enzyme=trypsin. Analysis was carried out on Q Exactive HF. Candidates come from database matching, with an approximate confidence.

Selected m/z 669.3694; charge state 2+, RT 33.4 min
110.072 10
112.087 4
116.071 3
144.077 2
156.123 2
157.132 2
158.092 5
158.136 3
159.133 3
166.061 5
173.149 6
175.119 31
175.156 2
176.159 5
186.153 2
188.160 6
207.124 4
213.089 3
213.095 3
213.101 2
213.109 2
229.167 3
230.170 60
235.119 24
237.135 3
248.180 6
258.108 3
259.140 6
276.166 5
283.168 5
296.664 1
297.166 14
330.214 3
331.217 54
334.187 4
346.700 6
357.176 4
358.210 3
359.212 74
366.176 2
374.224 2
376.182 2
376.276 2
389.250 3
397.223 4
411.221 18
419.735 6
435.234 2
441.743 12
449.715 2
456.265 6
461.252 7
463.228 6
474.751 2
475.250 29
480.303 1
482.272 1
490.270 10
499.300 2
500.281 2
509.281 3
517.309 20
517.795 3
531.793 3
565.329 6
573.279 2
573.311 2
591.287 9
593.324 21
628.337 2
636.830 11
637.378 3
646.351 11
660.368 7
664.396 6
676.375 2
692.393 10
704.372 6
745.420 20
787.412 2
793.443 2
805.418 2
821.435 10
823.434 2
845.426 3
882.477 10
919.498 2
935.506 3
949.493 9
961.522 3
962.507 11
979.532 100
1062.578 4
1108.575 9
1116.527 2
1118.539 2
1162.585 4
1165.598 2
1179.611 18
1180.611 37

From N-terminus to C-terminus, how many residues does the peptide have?
Residues: 9.

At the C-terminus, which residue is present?
Arginine [R].

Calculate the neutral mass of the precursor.
M = (m/z − 1.00728) × 2 = 1336.724 Da.

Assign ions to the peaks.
{"175.119": "y1+", "276.166": "y2+", "389.250": "y3+", "517.309": "y4+", "646.351": "y5+", "745.420": "y6+", "882.477": "y7+", "441.743": "y7++", "979.532": "y8+", "490.270": "y8++", "359.212": "b1+", "456.265": "b2+", "593.324": "b3+", "692.393": "b4+", "346.700": "b4++", "821.435": "b5+", "411.221": "b5++", "949.493": "b6+", "475.250": "b6++", "1062.578": "b7+", "531.793": "b7++", "158.092": "y1-NH3+", "259.140": "y2-NH3+", "499.300": "y4-H2O+", "500.281": "y4-NH3+", "628.337": "y5-H2O+", "961.522": "y8-H2O+", "962.507": "y8-NH3+", "573.311": "b8-H2O++", "331.217": "a1+", "565.329": "a3+", "664.396": "a4+", "793.443": "a5+", "660.368": "p-H2O++", "207.124": "PH-CO internal", "235.119": "PH internal", "237.135": "HV internal", "258.108": "EQ internal", "334.187": "PHV internal", "357.176": "VEQ internal", "366.176": "HVE internal", "463.228": "PHVE internal", "591.287": "PHVEQ internal", "704.372": "PHVEQI internal", "110.072": "imm(H)", "112.087": "imm(R-NH3)", "230.170": "tag ion"}

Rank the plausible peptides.
- [TMT6plex]-EPHVEQITR (prob. 0.99)

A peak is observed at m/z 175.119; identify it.
The peak at m/z 175.119 belongs to y1+, i.e. the last residue (R), charge 1+.

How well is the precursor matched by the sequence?
The calculated value is m/z 669.3724, and the resulting error is -4.4 ppm.